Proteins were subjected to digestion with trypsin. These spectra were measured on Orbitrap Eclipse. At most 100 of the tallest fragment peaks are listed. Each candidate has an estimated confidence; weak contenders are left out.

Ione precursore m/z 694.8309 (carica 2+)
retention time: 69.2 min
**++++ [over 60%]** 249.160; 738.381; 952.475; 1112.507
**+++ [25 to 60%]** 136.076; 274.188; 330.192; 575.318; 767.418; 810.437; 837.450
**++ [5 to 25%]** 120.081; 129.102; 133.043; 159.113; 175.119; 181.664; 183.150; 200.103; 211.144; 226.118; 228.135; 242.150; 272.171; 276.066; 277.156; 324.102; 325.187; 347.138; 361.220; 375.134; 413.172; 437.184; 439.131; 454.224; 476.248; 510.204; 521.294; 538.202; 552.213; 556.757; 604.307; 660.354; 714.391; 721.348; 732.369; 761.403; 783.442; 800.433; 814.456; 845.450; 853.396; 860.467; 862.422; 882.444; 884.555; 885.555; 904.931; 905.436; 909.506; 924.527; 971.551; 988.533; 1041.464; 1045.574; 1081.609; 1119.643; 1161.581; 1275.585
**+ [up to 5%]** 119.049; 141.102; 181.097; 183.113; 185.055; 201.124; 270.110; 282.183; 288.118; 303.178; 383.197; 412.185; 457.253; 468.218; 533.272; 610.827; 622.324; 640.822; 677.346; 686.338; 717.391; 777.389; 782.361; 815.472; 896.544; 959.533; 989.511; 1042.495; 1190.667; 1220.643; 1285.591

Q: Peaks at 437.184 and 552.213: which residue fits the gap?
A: A residue mass of 115.027, that of aspartate (D), matches the observed gap of 115.029.

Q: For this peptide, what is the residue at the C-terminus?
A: R, that is, arginine.

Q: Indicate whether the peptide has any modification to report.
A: Yes, list carbamidomethylation on C3.

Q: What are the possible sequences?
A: LYC(+57.02)DVYVDSVR
Match probability: 99%
Competing matches: nothing close

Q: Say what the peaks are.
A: 133.043 (C(cam) immonium) | 136.076 (Y immonium) | 175.119 (y1) | 249.160 (a2) | 274.188 (y2) | 276.066 (int. C(+57.02)D) | 277.156 (b2) | 324.102 (int. YC(+57.02)) | 361.220 (y3) | 375.134 (int. C(+57.02)DV) | 437.184 (b3) | 439.131 (int. YC(+57.02)D) | 476.248 (y4) | 538.202 (int. YC(+57.02)DV) | 552.213 (b4) | 556.757 (y9^2+) | 575.318 (y5) | 721.348 (y6-17) | 738.381 (y6) | 837.450 (y7) | 952.475 (y8) | 1112.507 (y9)

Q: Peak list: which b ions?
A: b2, b3 and b4.

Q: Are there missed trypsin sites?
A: No missed sites.

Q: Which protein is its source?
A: UPF0336 protein Rv0635 (Rv0635, P9WFK1), residues 103 to 113.

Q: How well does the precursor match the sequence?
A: A theoretical m/z of 694.8294 puts the error at +2.2 ppm.